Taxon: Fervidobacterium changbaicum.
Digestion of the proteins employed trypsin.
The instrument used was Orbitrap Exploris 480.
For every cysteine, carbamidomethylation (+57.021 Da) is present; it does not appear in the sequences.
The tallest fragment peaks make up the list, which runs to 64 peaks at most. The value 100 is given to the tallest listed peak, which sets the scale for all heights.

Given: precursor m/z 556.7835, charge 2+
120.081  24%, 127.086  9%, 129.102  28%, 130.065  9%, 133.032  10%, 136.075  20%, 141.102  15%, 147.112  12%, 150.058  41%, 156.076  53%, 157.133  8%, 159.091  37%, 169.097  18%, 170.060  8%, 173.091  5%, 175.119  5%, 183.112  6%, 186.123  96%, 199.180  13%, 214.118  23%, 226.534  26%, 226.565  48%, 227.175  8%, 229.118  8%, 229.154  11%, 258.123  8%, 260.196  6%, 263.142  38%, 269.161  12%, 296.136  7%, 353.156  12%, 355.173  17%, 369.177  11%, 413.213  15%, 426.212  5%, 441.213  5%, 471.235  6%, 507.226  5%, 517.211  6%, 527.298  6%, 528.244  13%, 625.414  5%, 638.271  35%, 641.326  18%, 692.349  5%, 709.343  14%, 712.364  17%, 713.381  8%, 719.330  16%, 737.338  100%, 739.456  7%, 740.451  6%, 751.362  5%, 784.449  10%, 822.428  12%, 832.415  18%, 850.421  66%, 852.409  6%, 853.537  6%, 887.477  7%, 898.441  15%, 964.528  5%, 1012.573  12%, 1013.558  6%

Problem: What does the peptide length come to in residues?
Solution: Peptide length = 11 residues.

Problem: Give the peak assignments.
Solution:
| m/z | ion |
|---|---|
| 150.058 | y1+ +M |
| 263.142 | y2+ +I |
| 296.136 | b3+ +TGH |
| 353.156 | b4+ +G |
| 507.226 | b6+ +PG |
| 638.271 | b7+ +M |
| 737.338 | b8+ +V |
| 369.177 | b8++ |
| 850.421 | b9+ +I |
| 719.330 | b8-H2O+ |
| 832.415 | b9-H2O+ |
| 709.343 | a8+ |
| 822.428 | a9+ |

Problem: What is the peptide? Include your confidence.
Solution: TGHGPGMVIIM, probability 99%